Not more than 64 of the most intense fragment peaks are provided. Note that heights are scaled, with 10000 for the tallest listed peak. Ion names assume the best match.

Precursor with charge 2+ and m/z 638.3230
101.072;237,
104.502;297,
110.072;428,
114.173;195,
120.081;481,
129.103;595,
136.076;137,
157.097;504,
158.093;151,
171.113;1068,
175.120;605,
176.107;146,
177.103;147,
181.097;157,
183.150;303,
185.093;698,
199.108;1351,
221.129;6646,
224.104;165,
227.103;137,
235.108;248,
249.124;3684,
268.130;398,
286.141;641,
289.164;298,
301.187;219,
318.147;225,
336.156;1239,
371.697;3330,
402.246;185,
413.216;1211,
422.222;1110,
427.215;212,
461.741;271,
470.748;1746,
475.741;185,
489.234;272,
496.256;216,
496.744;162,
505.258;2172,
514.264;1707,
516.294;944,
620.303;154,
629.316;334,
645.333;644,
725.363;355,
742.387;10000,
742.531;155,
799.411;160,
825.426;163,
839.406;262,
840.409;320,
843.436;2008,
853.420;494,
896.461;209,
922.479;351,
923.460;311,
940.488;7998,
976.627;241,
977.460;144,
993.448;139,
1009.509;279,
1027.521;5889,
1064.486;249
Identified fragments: 175.120 [y1 +R], 289.164 [y2 +N], 402.246 [y3 +I], 516.294 [y4 +N], 645.333 [y5 +E], 742.387 [y6 +P], 371.697 [y6^2], 843.436 [y7 +T], 422.222 [y7^2], 940.488 [y8 +P], 470.748 [y8^2], 1027.521 [y9 +S], 514.264 [y9^2], 249.124 [b2 +TF], 336.156 [b3 +S], 158.093 [y1-NH3], 725.363 [y6-NH3], 825.426 [y7-H2O], 413.216 [y7-H2O^2], 922.479 [y8-H2O], 923.460 [y8-NH3], 461.741 [y8-H2O^2], 1009.509 [y9-H2O], 505.258 [y9-H2O^2], 318.147 [b3-H2O], 221.129 [a2], 629.316 [precursor-H2O^2], 157.097 [SP-CO internal], 171.113 [PT-CO internal], 181.097 [PT-H2O internal], 185.093 [SP internal], 199.108 [PT internal], 227.103 [PE internal], 235.108 [FS internal], 268.130 [SPT-H2O internal], 286.141 [SPT internal], 120.081 [F immonium]
Peptide: TFSPTPENINR
Match confidence: high
Modifications: none
Elemental formula: C55H86N16O19
Monoisotopic mass: 1274.6255 Da
Explained intensity: 90%
Neutral mass: 1274.631 Da

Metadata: Species in the dataset: Nitratidesulfovibrio vulgaris str. Hildenborough and Methanococcus maripaludis S2. Conditions of this sample: material: whole cells; medium: CCMA medium, anaerobic, 37 °C; time: stationary phase. Protease used: trypsin. Run on Orbitrap Exploris 480, fragmented with HCD.